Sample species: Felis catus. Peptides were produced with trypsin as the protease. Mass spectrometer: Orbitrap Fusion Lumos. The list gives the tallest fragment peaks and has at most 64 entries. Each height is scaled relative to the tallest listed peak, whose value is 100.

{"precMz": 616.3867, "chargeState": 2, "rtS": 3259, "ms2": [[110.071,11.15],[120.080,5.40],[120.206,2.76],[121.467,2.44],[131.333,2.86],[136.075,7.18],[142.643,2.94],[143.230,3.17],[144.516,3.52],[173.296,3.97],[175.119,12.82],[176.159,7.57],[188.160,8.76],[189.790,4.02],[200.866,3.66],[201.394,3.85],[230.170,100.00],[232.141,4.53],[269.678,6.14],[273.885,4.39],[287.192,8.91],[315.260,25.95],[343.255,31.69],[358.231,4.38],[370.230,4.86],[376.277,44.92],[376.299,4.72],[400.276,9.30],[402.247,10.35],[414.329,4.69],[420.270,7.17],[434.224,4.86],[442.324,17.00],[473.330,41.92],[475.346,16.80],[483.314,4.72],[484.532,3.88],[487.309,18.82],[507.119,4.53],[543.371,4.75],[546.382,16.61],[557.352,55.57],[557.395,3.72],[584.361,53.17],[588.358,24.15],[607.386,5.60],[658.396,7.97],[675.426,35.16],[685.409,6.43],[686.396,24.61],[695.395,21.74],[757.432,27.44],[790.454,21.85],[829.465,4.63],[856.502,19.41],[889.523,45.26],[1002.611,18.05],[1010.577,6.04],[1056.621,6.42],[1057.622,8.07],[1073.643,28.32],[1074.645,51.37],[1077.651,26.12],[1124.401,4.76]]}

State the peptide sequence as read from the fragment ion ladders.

The uncharged mass of the precursor at m/z 616.3867 (2+) is 1230.759 Da.

Series: y; read from: C-terminus; start: water plus a proton (19.018):
y1 376.277: +357.259 = K(+229.16)
y2 475.346: +99.069 = V
y3 546.382: +71.036 = A
y4 675.426: +129.044 = E
y5 790.454: +115.028 = D
y6 889.523: +99.069 = V
Intact peptide (MH+) less the final y ion: 342.24 = L/I with the terminal +229.16

b-ion series, N-terminus onward, starting at 1.007 (a proton):
b1 343.255: +342.248 = L/I with the terminal +229.16
b2 442.324: +99.069 = V
b3 557.352: +115.028 = D
b4 686.396: +129.044 = E
b5 757.432: +71.036 = A
b6 856.502: +99.070 = V
Interval from the last b ion to the full peptide (MH+ less H2O): 357.25 = K(+229.16)

The assignment is (tmt)-IVDEAVK(tmt), and calculation gives its mass as 1230.759 Da. The masses do not tell L from I, so that choice is not read from the ladders.

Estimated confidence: confident, 99%
Annotation:
m/z 230.170: whole tag
m/z 315.260: a1
m/z 343.255: b1
m/z 376.277: y1
m/z 414.329: a2
m/z 442.324: b2
m/z 475.346: y2
m/z 546.382: y3
m/z 557.352: b3
m/z 607.386: prec-H2O++
m/z 658.396: y4-NH3
m/z 675.426: y4
m/z 686.396: b4
m/z 757.432: b5
m/z 790.454: y5
m/z 856.502: b6
m/z 889.523: y6